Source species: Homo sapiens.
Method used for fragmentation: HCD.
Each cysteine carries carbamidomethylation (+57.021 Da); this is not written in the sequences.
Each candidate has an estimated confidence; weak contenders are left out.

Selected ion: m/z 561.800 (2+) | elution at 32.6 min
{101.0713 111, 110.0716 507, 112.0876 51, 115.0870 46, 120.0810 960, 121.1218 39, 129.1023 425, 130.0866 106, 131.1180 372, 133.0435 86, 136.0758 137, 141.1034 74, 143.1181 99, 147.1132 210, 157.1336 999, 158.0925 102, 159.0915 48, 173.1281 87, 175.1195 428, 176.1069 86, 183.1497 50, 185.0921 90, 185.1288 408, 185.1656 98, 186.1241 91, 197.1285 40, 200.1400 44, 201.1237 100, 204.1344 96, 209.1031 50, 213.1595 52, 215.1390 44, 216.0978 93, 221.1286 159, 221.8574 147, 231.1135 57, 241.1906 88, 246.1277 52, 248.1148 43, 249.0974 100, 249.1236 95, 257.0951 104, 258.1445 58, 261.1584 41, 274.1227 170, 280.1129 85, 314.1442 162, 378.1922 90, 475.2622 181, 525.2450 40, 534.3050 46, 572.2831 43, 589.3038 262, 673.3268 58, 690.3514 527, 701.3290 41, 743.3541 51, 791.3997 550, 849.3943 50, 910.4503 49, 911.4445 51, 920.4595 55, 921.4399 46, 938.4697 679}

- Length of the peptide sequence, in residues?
  A total of 11 residues.

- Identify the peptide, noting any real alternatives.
  AIFTTNGATAR (prob. 99%)

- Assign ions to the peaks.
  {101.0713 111 unknown, 110.0716 507 unknown, 112.0876 51 imm R-17, 115.0870 46 unknown, 120.0810 960 imm F, 121.1218 39 unknown, 129.1023 425 unknown, 130.0866 106 unknown, 131.1180 372 unknown, 133.0435 86 unknown, 136.0758 137 unknown, 141.1034 74 unknown, 143.1181 99 unknown, 147.1132 210 unknown, 157.1336 999 a(2), 158.0925 102 y(1)-17, 159.0915 48 unknown, 173.1281 87 unknown, 175.1195 428 y(1), 176.1069 86 unknown, 183.1497 50 unknown, 185.0921 90 unknown, 185.1288 408 b(2), 185.1656 98 unknown, 186.1241 91 unknown, 197.1285 40 unknown, 200.1400 44 unknown, 201.1237 100 unknown, 204.1344 96 unknown, 209.1031 50 unknown, 213.1595 52 unknown, 215.1390 44 unknown, 216.0978 93 int(TN), 221.1286 159 int(FT-28), 221.8574 147 unknown, 231.1135 57 int(FT-18), 241.1906 88 unknown, 246.1277 52 unknown, 248.1148 43 unknown, 249.0974 100 unknown, 249.1236 95 int(FT), 257.0951 104 unknown, 258.1445 58 unknown, 261.1584 41 int(IF), 274.1227 170 unknown, 280.1129 85 unknown, 314.1442 162 unknown, 378.1922 90 unknown, 475.2622 181 y(5), 525.2450 40 unknown, 534.3050 46 unknown, 572.2831 43 y(6)-17, 589.3038 262 y(6), 673.3268 58 y(7)-17, 690.3514 527 y(7), 701.3290 41 unknown, 743.3541 51 unknown, 791.3997 550 y(8), 849.3943 50 unknown, 910.4503 49 unknown, 911.4445 51 unknown, 920.4595 55 y(9)-18, 921.4399 46 y(9)-17, 938.4697 679 y(9)}

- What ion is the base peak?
  It is a(2) at m/z 157.1336: the first 2 residues (AI), charge 1+, minus CO.

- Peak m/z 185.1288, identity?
  Identity of m/z 185.1288: b(2) - the first 2 residues (AI), charge 1+.

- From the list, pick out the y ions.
  y1, y5, y6, y7, y8 and y9.

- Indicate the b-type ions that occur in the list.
  b2.